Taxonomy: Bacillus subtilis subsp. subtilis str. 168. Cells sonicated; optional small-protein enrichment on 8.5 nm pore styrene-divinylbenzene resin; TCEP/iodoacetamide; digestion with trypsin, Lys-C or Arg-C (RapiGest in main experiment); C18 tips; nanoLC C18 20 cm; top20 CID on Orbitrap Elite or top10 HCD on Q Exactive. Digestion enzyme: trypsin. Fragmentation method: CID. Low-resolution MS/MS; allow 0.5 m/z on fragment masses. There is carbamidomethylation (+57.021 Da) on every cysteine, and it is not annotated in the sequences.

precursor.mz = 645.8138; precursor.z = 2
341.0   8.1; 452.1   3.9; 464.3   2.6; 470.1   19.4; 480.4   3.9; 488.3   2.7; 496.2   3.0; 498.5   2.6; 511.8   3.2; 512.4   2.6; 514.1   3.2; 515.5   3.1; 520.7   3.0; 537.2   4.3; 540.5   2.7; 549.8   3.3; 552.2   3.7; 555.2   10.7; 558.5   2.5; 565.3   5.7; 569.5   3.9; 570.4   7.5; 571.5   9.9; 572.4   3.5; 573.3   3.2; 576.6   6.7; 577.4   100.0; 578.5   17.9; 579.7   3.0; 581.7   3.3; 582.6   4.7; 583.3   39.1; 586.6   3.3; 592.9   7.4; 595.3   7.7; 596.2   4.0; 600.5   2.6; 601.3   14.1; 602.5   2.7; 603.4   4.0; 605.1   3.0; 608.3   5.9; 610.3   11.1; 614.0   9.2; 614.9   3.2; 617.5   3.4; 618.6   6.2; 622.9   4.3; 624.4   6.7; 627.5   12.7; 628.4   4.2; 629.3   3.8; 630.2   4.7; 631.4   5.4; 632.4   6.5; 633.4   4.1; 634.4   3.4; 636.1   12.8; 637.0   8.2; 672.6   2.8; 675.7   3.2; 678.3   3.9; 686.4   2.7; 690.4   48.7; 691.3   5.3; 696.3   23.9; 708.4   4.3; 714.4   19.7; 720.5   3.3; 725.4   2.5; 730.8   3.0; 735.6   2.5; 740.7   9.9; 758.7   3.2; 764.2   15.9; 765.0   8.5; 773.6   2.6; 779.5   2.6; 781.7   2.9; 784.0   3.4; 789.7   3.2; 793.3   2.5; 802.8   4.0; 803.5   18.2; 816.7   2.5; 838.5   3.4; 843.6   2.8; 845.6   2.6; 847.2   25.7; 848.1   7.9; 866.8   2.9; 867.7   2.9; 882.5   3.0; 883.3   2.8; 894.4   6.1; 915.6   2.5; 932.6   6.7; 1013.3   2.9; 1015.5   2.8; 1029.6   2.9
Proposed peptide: EGGDEILPGFEK
Conf.: high
Modifications: none; Intensity explained: 45%; Cleavages seen: 6 of 11; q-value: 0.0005; Protein match: Dihydrolipoyl dehydrogenase (pdhD, P21880); Residues: 206-217; Measured neutral mass: 1289.613 Da; Peptide ends: one end was not made by the enzyme; Stretches of unproven order: E1-D4, G9-F10, E11-K12
Peaks accounted for: b4-H2O 341.0 | b5-H2O 470.1 | y4 480.4 | b5 488.3 | y5 577.4 | y5 iso1 578.5 | b6-H2O 583.3 | b6 601.3 | b6 iso1 602.5 | y6 690.4 | y6 iso1 691.3 | b7-H2O 696.3 | b7 714.4 | y7 803.5 | y8 932.6 | b10 1015.5